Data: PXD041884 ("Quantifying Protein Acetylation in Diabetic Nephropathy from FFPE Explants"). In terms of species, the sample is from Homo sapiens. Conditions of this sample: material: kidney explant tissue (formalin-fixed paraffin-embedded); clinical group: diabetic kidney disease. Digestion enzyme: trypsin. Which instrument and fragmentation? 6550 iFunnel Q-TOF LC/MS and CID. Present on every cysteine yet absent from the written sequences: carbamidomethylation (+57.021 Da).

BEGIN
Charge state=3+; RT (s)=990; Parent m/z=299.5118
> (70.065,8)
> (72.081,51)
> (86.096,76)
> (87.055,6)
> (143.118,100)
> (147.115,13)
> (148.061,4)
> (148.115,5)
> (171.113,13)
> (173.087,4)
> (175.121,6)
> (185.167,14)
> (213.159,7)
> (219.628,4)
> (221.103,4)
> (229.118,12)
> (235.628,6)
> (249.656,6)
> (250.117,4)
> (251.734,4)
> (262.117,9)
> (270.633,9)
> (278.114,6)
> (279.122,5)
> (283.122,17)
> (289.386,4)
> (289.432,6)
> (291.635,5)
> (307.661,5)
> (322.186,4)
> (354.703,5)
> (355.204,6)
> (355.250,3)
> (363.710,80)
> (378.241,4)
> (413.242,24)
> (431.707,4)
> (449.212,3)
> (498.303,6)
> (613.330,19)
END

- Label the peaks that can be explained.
  - 147.115: y1
- 498.303: y4
- 249.656: y4++
- 613.330: y5
- 363.710: y6++
- 413.242: y7++
- 171.113: b2
- 354.703: y6-H2O++
- 355.204: y6-NH3++
- 143.118: a2
- 213.159: VI internal
- 229.118: ID internal
- 72.081: V immonium
- 86.096: L/I immonium

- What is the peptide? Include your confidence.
  AVIDHTIK
How sure: 0.95
Lower-ranked matches: n/a

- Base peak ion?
  That's a2 at m/z 143.118, in other words the first 2 residues (AV), charge 1+, minus CO.

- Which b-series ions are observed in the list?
  b2.